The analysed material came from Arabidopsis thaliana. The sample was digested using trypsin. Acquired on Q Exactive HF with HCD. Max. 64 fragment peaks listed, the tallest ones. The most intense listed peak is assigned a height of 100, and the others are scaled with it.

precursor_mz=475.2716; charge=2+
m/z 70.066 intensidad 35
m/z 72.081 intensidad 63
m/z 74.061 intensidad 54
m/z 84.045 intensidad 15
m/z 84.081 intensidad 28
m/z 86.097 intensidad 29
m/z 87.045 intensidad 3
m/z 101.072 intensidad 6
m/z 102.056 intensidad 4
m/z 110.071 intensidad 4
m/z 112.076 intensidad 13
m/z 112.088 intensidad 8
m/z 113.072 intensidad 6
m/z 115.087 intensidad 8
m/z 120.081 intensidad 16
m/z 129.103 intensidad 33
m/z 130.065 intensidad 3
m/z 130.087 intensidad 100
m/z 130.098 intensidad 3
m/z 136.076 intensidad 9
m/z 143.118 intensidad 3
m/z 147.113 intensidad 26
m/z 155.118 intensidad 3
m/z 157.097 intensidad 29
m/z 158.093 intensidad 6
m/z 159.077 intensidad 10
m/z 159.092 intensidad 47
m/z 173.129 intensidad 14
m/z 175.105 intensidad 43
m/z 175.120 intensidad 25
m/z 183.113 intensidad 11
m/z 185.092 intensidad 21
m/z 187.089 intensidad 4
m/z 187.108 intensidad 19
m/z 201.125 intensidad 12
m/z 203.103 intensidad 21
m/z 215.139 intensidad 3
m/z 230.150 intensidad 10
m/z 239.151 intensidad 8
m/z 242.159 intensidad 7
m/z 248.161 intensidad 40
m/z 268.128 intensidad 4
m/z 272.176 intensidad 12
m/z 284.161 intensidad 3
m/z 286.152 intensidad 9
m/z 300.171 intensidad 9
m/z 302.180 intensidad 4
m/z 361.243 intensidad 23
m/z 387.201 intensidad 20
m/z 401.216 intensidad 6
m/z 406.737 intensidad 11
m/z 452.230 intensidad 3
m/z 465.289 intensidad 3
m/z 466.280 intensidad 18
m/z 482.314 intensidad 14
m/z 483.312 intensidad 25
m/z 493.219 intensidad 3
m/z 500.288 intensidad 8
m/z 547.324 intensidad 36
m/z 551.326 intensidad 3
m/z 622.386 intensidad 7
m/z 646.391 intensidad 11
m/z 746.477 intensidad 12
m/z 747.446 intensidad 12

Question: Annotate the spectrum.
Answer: 147.113 [y1], 248.161 [y2], 361.243 [y3], 547.324 [y4], 646.391 [y5], 747.446 [y6], 203.103 [b2], 129.103 [y1-H2O], 130.087 [y1-NH3], 230.150 [y2-H2O], 185.092 [b2-H2O], 74.061 [a1], 175.105 [a2], 173.129 [TV-CO internal], 183.113 [TV-H2O internal], 201.125 [TV internal], 215.139 [LT internal], 272.176 [WL-CO internal], 300.171 [WL internal], 387.201 [TVW internal], 401.216 [WLT internal], 500.288 [TVWL internal], 72.081 [imm V], 84.081 [imm K-NH3], 86.097 [imm L/I], 159.092 [imm W]

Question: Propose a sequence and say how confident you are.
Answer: TTTVWLTK, 0.99